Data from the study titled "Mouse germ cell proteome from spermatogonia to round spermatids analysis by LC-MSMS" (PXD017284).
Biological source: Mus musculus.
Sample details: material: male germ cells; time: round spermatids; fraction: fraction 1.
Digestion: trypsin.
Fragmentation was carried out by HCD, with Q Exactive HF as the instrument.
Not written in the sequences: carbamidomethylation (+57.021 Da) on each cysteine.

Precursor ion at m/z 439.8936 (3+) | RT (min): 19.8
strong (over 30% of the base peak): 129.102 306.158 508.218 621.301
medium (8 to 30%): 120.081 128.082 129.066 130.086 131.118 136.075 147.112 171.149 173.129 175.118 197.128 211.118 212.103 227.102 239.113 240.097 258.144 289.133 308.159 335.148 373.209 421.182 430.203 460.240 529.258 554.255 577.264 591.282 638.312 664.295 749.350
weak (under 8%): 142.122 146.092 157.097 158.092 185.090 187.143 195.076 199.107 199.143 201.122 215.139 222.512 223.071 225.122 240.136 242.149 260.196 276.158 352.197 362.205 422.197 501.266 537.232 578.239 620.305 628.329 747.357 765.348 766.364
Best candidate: VVKEDGVMSPEK
Estimated confidence: 99%
Chemical formula: C56H96N14O20S | Calculated mass: 1316.6646 Da | Precursor mass error: -4.3 ppm | Backbone bonds with an ion: 8 of 11 | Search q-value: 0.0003 | Neutral mass: 1316.659 Da | Residues whose order the peaks leave open: K3-D5
Assignments: b6-17^2+ at 306.158 | y1-18 at 129.102 | y3 at 373.209 | y1 at 147.112 | y1-17 at 130.086 | y4 at 460.240 | y2-18 at 258.144 | y5 at 591.282 | a2 at 171.149 | b6 at 628.329 | y2 at 276.158 | y7 at 747.357 | b2 at 199.143